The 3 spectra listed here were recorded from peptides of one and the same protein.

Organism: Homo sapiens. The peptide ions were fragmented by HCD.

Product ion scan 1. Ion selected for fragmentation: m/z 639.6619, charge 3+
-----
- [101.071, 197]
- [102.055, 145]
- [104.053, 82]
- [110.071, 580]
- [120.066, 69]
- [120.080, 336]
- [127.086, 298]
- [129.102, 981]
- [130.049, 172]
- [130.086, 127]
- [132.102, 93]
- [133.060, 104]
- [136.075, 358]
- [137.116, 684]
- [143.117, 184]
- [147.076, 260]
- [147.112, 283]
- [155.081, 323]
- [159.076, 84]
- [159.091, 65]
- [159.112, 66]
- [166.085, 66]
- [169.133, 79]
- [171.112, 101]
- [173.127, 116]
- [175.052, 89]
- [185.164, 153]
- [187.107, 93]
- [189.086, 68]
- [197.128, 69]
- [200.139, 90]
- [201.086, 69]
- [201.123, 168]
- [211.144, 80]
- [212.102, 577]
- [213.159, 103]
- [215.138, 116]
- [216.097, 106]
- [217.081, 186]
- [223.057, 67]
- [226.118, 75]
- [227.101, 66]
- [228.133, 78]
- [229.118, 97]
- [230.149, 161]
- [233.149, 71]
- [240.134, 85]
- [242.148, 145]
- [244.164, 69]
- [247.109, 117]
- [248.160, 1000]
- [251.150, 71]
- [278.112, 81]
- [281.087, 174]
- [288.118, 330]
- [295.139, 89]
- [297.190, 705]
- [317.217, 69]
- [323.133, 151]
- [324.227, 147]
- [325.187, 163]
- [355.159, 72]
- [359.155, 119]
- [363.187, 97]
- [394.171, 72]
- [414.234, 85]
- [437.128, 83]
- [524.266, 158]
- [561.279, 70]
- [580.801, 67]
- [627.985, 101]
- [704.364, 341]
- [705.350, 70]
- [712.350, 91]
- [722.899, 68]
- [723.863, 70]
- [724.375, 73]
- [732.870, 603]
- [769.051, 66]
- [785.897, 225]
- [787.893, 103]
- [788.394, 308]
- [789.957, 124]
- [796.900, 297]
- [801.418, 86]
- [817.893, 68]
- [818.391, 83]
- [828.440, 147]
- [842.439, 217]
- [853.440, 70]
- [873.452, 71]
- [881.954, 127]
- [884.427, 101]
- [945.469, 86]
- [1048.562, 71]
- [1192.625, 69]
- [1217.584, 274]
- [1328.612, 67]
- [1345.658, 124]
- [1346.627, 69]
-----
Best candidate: GPGLQGGSAGSPARFTIDTK (99%)
Peak identities: 147.112: y1+ | 248.160: y2+ | 363.187: y3+ | 724.375: y6+ | 1048.562: y9+ | 1192.625: y11+ | 704.364: y14++ | 732.870: y15++ | 796.900: y16++ | 853.440: y17++ | 881.954: y18++ | 155.081: b2+ | 212.102: b3+ | 325.187: b4+ | 129.102: y1-H2O+ | 130.086: y1-NH3+ | 230.149: y2-H2O+ | 723.863: y15-H2O++ | 787.893: y16-H2O++ | 788.394: y16-NH3++ | 873.452: y18-NH3++ | 712.350: b16-H2O++ | 127.086: a2+ | 297.190: a4+ | 216.097: int. GSA | 101.071: imm. Q | 120.080: imm. F

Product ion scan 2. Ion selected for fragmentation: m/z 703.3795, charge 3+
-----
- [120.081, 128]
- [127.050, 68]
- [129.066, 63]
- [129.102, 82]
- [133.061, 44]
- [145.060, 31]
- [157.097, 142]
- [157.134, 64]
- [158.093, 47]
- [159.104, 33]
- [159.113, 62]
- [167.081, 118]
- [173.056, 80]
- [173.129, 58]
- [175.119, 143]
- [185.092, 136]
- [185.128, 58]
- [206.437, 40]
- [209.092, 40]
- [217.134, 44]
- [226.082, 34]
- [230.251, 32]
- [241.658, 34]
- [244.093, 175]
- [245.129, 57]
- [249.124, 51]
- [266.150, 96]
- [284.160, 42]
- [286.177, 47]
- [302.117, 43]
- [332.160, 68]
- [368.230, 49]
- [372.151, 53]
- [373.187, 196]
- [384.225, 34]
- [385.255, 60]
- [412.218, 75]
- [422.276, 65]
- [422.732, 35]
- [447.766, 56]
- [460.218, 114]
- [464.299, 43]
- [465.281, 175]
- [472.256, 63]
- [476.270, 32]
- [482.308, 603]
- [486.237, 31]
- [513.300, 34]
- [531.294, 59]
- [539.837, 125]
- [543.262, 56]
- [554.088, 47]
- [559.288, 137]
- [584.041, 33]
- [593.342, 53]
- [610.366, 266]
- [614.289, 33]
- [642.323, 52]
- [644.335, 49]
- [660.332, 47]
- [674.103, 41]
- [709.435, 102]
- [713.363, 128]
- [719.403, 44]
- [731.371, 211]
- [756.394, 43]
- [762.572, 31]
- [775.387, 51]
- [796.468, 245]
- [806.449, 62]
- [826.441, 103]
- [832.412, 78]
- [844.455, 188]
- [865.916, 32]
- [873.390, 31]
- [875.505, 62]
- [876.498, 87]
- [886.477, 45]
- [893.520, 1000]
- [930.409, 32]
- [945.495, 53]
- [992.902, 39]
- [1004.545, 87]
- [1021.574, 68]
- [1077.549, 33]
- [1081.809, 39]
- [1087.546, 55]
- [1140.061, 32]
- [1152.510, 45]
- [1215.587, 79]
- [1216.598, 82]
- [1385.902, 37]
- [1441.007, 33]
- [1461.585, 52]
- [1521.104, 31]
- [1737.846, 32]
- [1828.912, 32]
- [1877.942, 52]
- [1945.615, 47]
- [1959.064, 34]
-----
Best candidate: SPFQVTALAGDQPSVQPPLR (99%)
Peak identities: 175.119: y1+ | 385.255: y3+ | 482.308: y4+ | 241.658: y4++ | 610.366: y5+ | 709.435: y6+ | 796.468: y7+ | 893.520: y8+ | 1021.574: y9+ | 185.092: b2+ | 332.160: b3+ | 460.218: b4+ | 559.288: b5+ | 660.332: b6+ | 731.371: b7+ | 844.455: b8+ | 1087.546: b11+ | 158.093: y1-NH3+ | 368.230: y3-NH3+ | 464.299: y4-H2O+ | 465.281: y4-NH3+ | 593.342: y5-NH3+ | 875.505: y8-H2O+ | 876.498: y8-NH3+ | 1004.545: y9-NH3+ | 167.081: b2-H2O+ | 642.323: b6-H2O+ | 713.363: b7-H2O+ | 826.441: b8-H2O+ | 157.097: a2+ | 531.294: a5+ | 129.066: int. AG | 145.060: int. GD-CO | 157.134: int. AL-CO | 173.056: int. GD | 185.128: int. AL | 217.134: int. PF-CO | 244.093: int. DQ | 245.129: int. PF | 266.150: int. PSV-H2O | 284.160: int. PSV | 286.177: int. TAL | 372.151: int. AGDQ | 373.187: int. PFQ | 412.218: int. QPSV | 472.256: int. PFQV | 644.335: int. PFQVTA | 120.081: imm. F

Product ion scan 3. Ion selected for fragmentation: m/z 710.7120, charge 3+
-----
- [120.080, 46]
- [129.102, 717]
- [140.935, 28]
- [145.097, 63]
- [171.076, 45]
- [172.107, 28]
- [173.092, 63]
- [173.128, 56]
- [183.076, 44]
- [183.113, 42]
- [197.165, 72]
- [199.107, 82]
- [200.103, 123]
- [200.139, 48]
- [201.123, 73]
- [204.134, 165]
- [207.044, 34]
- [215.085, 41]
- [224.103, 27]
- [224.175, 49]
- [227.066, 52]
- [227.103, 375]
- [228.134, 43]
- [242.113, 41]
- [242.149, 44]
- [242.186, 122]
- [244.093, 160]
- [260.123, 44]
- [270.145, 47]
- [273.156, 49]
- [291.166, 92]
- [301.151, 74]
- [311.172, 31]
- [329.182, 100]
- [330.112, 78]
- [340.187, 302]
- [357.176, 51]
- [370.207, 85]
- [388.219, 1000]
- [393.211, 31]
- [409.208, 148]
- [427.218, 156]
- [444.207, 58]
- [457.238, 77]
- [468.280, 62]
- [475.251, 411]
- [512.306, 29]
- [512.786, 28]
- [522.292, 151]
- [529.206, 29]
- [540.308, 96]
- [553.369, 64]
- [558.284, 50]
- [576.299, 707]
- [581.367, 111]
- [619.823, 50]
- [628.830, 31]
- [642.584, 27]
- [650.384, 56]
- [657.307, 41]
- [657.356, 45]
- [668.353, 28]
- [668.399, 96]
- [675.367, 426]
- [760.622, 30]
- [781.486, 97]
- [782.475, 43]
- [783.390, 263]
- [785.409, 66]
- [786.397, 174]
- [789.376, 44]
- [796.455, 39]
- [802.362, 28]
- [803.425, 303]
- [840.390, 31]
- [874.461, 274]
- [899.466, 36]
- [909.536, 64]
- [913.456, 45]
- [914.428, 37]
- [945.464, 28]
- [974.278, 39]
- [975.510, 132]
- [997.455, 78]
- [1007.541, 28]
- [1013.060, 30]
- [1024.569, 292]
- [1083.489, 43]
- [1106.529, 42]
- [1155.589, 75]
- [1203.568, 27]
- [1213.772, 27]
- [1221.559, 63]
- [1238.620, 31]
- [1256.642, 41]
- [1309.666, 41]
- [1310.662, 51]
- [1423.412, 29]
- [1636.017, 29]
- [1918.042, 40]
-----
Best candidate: KIPEISIQDMTAQVTSPSGK (99%)
Peak identities: 204.134: y2+ | 291.166: y3+ | 388.219: y4+ | 475.251: y5+ | 576.299: y6+ | 675.367: y7+ | 803.425: y8+ | 874.461: y9+ | 975.510: y10+ | 242.186: b2+ | 468.280: b4+ | 581.367: b5+ | 668.399: b6+ | 781.486: b7+ | 909.536: b8+ | 1024.569: b9+ | 512.786: b9++ | 1256.642: b11+ | 628.830: b11++ | 129.102: y1-H2O+ | 273.156: y3-H2O+ | 370.207: y4-H2O+ | 457.238: y5-H2O+ | 558.284: y6-H2O+ | 657.356: y7-H2O+ | 329.182: y7-H2O++ | 785.409: y8-H2O+ | 786.397: y8-NH3+ | 393.211: y8-H2O++ | 1203.568: y12-H2O+ | 224.175: b2-H2O+ | 650.384: b6-H2O+ | 1007.541: b9-NH3+ | 619.823: b11-H2O++ | 1309.666: b12-H2O+ | 1310.662: b12-NH3+ | 553.369: a5+ | 145.097: int. TA-CO | 172.107: int. AQ-CO | 173.092: int. TA | 173.128: int. IS-CO | 183.113: int. IS-H2O | 199.107: int. PE-CO | 200.103: int. AQ | 200.139: int. QV-CO | 201.123: int. IS | 224.103: int. PSG-H2O | 227.103: int. PE | 228.134: int. QV | 242.113: int. PSG | 242.149: int. IQ | 244.093: int. QD | 301.151: int. TAQ | 340.187: int. IPE | 357.176: int. IQD | 427.218: int. PEIS | 444.207: int. SIQD

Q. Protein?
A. Filamin-A (FLNA, P21333).